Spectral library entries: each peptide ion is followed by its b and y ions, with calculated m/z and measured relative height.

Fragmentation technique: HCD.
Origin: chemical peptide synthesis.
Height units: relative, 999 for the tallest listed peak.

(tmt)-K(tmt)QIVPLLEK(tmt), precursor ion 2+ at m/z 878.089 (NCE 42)
Mz=376.276 intensity=460 assignment=y1+
Mz=464.323 intensity=110 assignment=b4++
Mz=505.318 intensity=190 assignment=y2+
Mz=512.850 intensity=30 assignment=b5++
Mz=569.392 intensity=50 assignment=b6++
Mz=587.428 intensity=500 assignment=b1+
Mz=618.402 intensity=170 assignment=y3+
Mz=715.487 intensity=659 assignment=b2+
Mz=731.486 intensity=40 assignment=y4+
Mz=828.539 intensity=999 assignment=y5+
Mz=927.639 intensity=509 assignment=b4+
Mz=1024.692 intensity=20 assignment=b5+
Mz=1040.692 intensity=30 assignment=y7+
Mz=1137.776 intensity=50 assignment=b6+
Mz=1168.750 intensity=30 assignment=y8+
Mz=1250.860 intensity=20 assignment=b7+
Mz=1379.903 intensity=20 assignment=b8+

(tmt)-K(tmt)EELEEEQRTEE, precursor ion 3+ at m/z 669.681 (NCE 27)
Mz=148.060 intensity=61 assignment=y1+
Mz=277.103 intensity=24 assignment=y2+
Mz=294.218 intensity=171 assignment=b1++
Mz=358.739 intensity=560 assignment=b2++
Mz=378.151 intensity=61 assignment=y3+
Mz=423.260 intensity=975 assignment=b3++
Mz=479.802 intensity=171 assignment=b4++
Mz=534.252 intensity=61 assignment=y4+
Mz=544.324 intensity=999 assignment=b5++
Mz=587.428 intensity=12 assignment=b1+
Mz=608.845 intensity=560 assignment=b6++
Mz=662.310 intensity=439 assignment=y5+
Mz=673.366 intensity=926 assignment=b7++
Mz=737.396 intensity=110 assignment=b8++
Mz=791.353 intensity=98 assignment=y6+
Mz=865.970 intensity=24 assignment=b10++
Mz=920.396 intensity=98 assignment=y7+
Mz=930.491 intensity=24 assignment=b11++
Mz=1049.438 intensity=61 assignment=y8+
Mz=1162.522 intensity=37 assignment=y9+

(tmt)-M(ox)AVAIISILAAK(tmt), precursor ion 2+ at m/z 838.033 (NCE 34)
Mz=376.276 intensity=979 assignment=y1+
Mz=447.313 intensity=709 assignment=y2+
Mz=448.243 intensity=330 assignment=b2+
Mz=518.350 intensity=839 assignment=y3+
Mz=547.311 intensity=380 assignment=b3+
Mz=618.348 intensity=440 assignment=b4+
Mz=631.434 intensity=749 assignment=y4+
Mz=731.432 intensity=460 assignment=b5+
Mz=744.518 intensity=340 assignment=y5+
Mz=831.550 intensity=999 assignment=y6+
Mz=844.516 intensity=270 assignment=b6+
Mz=931.548 intensity=210 assignment=b7+
Mz=944.634 intensity=879 assignment=y7+
Mz=1044.632 intensity=50 assignment=b8+
Mz=1057.718 intensity=440 assignment=y8+
Mz=1128.755 intensity=669 assignment=y9+
Mz=1157.717 intensity=130 assignment=b9+
Mz=1227.824 intensity=240 assignment=y10+
Mz=1298.861 intensity=340 assignment=y11+

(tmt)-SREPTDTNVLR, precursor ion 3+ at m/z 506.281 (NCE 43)
Mz=175.119 intensity=999 assignment=y1+
Mz=237.155 intensity=470 assignment=b2++
Mz=288.203 intensity=100 assignment=y2+
Mz=301.677 intensity=180 assignment=b3++
Mz=317.202 intensity=80 assignment=b1+
Mz=350.203 intensity=30 assignment=b4++
Mz=387.271 intensity=110 assignment=y3+
Mz=400.727 intensity=60 assignment=b5++
Mz=458.248 intensity=839 assignment=y8++
Mz=473.303 intensity=20 assignment=b2+
Mz=501.314 intensity=150 assignment=y4+
Mz=508.764 intensity=170 assignment=b7++
Mz=565.786 intensity=779 assignment=b8++
Mz=600.820 intensity=20 assignment=y10++
Mz=602.362 intensity=470 assignment=y5+
Mz=615.320 intensity=100 assignment=b9++
Mz=671.862 intensity=50 assignment=b10++
Mz=717.389 intensity=160 assignment=y6+
Mz=800.446 intensity=20 assignment=b5+
Mz=818.437 intensity=80 assignment=y7+
Mz=915.473 intensity=180 assignment=b6+
Mz=1016.521 intensity=10 assignment=b7+
Mz=1044.532 intensity=30 assignment=y9+
Mz=1130.564 intensity=50 assignment=b8+